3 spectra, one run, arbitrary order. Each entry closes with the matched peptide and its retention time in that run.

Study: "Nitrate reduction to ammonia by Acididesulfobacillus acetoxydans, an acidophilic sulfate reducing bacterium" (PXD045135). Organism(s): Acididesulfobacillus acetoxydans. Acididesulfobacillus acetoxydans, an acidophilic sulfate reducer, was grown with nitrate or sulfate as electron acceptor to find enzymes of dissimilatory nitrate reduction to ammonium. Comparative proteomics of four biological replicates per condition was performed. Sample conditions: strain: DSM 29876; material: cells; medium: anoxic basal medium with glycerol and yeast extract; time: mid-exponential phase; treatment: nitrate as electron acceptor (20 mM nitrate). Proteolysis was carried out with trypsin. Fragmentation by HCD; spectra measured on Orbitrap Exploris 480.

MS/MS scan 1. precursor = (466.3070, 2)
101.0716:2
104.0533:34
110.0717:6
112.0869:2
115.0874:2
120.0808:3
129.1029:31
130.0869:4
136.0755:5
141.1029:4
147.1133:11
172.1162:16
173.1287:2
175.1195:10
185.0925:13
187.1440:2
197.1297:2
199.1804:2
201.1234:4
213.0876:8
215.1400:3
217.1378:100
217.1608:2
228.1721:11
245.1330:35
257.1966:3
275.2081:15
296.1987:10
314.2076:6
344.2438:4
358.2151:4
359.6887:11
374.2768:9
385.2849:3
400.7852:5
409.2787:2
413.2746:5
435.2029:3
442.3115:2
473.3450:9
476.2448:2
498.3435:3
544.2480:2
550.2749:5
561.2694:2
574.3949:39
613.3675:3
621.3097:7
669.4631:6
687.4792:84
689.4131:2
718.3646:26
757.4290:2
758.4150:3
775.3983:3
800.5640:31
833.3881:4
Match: MLLTVVKK (almost certain, 99%)
Fragment assignments: 147.1133 -> y1; 275.2081 -> y2; 374.2768 -> y3; 473.3450 -> y4; 574.3949 -> y5; 687.4792 -> y6; 344.2438 -> y6²⁺; 800.5640 -> y7; 400.7852 -> y7²⁺; 245.1330 -> b2; 358.2151 -> b3; 129.1029 -> y1-H2O; 130.0869 -> y1-NH3; 257.1966 -> y2-H2O; 669.4631 -> y6-H2O; 217.1378 -> a2; 173.1287 -> internal-TV-CO; 187.1440 -> internal-LT-CO; 197.1297 -> internal-LT-H2O; 201.1234 -> internal-TV; 215.1400 -> internal-LT; 228.1721 -> internal-VK; 296.1987 -> internal-LTV-H2O; 314.2076 -> internal-LTV; 413.2746 -> internal-LTVV; 104.0533 -> imm M
Elution time: 13.8 minutes

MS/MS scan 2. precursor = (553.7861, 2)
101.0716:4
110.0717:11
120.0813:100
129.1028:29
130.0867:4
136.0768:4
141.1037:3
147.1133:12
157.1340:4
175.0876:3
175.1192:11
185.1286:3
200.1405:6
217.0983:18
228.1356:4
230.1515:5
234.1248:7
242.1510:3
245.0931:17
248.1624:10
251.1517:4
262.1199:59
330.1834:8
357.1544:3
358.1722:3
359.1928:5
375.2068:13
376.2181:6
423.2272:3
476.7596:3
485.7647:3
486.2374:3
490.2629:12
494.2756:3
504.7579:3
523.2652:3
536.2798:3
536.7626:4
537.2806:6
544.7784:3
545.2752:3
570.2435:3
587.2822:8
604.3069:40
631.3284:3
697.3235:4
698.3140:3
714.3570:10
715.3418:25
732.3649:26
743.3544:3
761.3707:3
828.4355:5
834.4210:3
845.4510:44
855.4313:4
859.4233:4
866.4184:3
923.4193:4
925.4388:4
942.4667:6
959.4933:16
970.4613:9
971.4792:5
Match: FNLQNNQTK (almost certain, 99%)
Fragment assignments: 147.1133 -> y1; 248.1624 -> y2; 376.2181 -> y3; 490.2629 -> y4; 604.3069 -> y5; 732.3649 -> y6; 845.4510 -> y7; 423.2272 -> y7²⁺; 959.4933 -> y8; 262.1199 -> b2; 375.2068 -> b3; 129.1028 -> y1-H2O; 130.0867 -> y1-NH3; 230.1515 -> y2-H2O; 359.1928 -> y3-NH3; 587.2822 -> y5-NH3; 714.3570 -> y6-H2O; 715.3418 -> y6-NH3; 942.4667 -> y8-NH3; 245.0931 -> b2-NH3; 486.2374 -> b4-NH3; 234.1248 -> a2; 544.7784 -> precursor-H2O²⁺; 545.2752 -> precursor-NH3²⁺; 200.1405 -> internal-NL-CO; 228.1356 -> internal-NL; 242.1510 -> internal-LQ; 357.1544 -> internal-QNN; 101.0716 -> imm Q; 120.0813 -> imm F
Elution time: 10.7 minutes

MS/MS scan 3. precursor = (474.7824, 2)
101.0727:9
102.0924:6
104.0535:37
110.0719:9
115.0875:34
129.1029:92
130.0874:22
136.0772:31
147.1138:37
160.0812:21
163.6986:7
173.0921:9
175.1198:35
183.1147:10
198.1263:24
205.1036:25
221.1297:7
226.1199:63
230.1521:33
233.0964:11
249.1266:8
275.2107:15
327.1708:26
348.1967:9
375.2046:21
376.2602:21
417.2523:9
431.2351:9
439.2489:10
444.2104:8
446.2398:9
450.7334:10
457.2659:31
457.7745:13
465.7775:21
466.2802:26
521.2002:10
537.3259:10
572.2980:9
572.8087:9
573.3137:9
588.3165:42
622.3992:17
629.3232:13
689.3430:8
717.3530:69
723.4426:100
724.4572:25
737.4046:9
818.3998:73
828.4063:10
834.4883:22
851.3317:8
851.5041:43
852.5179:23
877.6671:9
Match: PQTFVTKK (almost certain, 99%)
Fragment assignments: 147.1138 -> y1; 275.2107 -> y2; 376.2602 -> y3; 622.3992 -> y5; 723.4426 -> y6; 851.5041 -> y7; 226.1199 -> b2; 327.1708 -> b3; 573.3137 -> b5; 129.1029 -> y1-H2O; 130.0874 -> y1-NH3; 834.4883 -> y7-NH3; 417.2523 -> y7-H2O²⁺; 198.1263 -> a2; 465.7775 -> precursor-H2O²⁺; 466.2802 -> precursor-NH3²⁺; 348.1967 -> internal-TFV; 101.0727 -> imm Q
Elution time: 6.7 minutes